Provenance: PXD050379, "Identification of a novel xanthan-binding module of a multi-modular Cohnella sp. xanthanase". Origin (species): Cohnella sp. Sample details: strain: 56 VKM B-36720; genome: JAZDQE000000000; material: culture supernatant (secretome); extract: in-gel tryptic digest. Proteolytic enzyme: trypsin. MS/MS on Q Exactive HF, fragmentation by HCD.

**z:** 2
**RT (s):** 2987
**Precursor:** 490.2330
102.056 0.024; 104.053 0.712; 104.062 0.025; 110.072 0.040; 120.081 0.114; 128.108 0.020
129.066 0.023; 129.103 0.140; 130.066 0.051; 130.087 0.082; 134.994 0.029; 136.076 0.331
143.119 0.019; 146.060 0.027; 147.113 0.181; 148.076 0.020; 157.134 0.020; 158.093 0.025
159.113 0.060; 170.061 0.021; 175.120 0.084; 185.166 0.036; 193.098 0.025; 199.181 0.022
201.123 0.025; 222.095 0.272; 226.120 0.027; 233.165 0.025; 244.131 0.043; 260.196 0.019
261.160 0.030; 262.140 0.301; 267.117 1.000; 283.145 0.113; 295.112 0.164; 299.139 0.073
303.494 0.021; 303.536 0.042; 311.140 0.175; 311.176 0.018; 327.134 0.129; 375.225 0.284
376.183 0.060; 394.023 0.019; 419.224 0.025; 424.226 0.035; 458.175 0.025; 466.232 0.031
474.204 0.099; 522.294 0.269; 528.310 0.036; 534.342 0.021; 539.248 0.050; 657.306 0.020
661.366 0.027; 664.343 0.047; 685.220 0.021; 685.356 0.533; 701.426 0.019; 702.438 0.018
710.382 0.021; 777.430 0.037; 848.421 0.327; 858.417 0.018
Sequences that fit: {"MYYFLDK": "very strong, 99%"}
Calculated mass: 978.4521 Da | Precursor error: -0.7 ppm | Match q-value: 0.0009 | Source protein: Large ribosomal subunit protein uL5 (rplE, A0ABT6T991) | Location: 97-103 | Precursor neutral mass: 978.451 Da
Marked peaks: immonium M 104.053, immonium F 120.081, y1-18 129.103, y1-17 130.087, immonium Y 136.076, y1 147.113, FL-28 internal 233.165, y2-18 244.131, FL internal 261.160, y2 262.140, a2 267.117, YF-28 internal 283.145, b2 295.112, YY-28 internal 299.139, YF internal 311.140, YY internal 327.134, y3 375.225, YFL internal 424.226, b3 458.175, YYF internal 474.204, y4 522.294, YFLD internal 539.248, y5 685.356, y6 848.421